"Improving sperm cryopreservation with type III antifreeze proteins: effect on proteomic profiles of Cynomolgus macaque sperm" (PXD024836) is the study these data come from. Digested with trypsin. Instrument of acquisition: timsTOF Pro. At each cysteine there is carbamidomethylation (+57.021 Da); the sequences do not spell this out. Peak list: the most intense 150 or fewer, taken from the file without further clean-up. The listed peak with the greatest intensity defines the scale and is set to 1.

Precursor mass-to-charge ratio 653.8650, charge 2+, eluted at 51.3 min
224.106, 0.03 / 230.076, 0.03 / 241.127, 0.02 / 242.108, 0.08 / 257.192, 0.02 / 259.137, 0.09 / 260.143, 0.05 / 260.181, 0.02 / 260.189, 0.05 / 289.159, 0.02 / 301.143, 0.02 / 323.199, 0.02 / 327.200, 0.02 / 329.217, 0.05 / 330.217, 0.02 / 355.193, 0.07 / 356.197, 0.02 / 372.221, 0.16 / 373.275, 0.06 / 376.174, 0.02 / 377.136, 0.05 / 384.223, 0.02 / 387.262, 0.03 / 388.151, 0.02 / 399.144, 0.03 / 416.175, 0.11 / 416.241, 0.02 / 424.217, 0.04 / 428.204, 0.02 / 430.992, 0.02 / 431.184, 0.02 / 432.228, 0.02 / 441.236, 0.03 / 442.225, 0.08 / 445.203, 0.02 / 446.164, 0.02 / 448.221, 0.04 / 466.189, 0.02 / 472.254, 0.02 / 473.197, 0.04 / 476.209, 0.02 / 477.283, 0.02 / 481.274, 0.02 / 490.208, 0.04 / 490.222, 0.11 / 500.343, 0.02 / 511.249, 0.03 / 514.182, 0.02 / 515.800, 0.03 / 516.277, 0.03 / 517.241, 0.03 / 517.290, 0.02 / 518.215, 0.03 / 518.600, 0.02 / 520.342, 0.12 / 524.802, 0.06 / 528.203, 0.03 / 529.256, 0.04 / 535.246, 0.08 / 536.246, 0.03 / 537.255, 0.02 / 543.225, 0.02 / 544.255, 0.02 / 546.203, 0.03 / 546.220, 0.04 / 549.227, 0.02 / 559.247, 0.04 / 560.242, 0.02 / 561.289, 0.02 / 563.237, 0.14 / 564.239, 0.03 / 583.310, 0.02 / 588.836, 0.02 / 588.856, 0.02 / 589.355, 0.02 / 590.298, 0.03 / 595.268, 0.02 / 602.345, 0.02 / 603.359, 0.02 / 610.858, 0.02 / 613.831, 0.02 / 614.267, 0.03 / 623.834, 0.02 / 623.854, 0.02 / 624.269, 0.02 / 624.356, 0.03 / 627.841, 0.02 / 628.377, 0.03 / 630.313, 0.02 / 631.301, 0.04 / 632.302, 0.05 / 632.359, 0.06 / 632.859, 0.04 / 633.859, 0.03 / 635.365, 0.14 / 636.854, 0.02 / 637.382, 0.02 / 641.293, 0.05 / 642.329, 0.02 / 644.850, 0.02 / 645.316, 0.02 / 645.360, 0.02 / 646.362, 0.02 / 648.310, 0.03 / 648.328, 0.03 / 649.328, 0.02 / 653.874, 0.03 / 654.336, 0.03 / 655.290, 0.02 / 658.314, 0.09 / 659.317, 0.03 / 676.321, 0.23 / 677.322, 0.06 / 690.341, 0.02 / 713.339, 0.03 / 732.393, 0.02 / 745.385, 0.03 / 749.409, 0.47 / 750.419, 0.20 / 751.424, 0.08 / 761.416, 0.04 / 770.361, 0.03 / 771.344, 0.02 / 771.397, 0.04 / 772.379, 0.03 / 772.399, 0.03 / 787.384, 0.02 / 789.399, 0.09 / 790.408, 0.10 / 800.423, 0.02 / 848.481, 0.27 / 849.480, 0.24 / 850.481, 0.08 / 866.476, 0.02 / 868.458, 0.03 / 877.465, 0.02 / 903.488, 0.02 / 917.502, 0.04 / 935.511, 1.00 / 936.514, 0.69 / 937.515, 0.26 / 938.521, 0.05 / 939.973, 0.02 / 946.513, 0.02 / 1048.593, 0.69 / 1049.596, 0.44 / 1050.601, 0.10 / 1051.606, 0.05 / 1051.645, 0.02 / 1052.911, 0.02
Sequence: SK[+43.0058]ISVNDFIIK [high, 90%]
Modified residues: carbamylation on K2; Chemical formula: C59H99N15O18; Monoisotopic mass: 1305.7293 Da; Error: -10.6 ppm; Intensity explained: 64%; Residues whose order the peaks leave open: S1-K2, I10-K11
Assigned peaks: internal ND (230.076), b2-H2O (241.127), b2-NH3 (242.108), b2 (259.137), y2 (260.189), b3-NH3 (355.193), b3-NH3 13C (356.197), b3 (372.221), y3 (373.275), internal SVND (416.175), b4-H2O (441.236), b4-NH3 (442.225), internal VNDF (476.209), internal NDFI (490.222), y9-H2O++ (515.800), y9-NH3++ (516.277), y4 (520.342), y9++ (524.802), y5 (635.365), p-H2O++ (644.850), p-NH3++ (645.360), y6-NH3 (732.393), y6 (749.409), y6 13C (750.419), y6 13C2 (751.424), b7-NH3 (770.361), b7 (787.384), y7 (848.481), y7 13C (849.480), y7 13C2 (850.481), y8-H2O (917.502), y8 (935.511), y8 13C (936.514), y8 13C2 (937.515), y8 13C3 (938.521), y9 (1048.593), y9 13C (1049.596), y9 13C2 (1050.601), y9 13C3 (1051.606)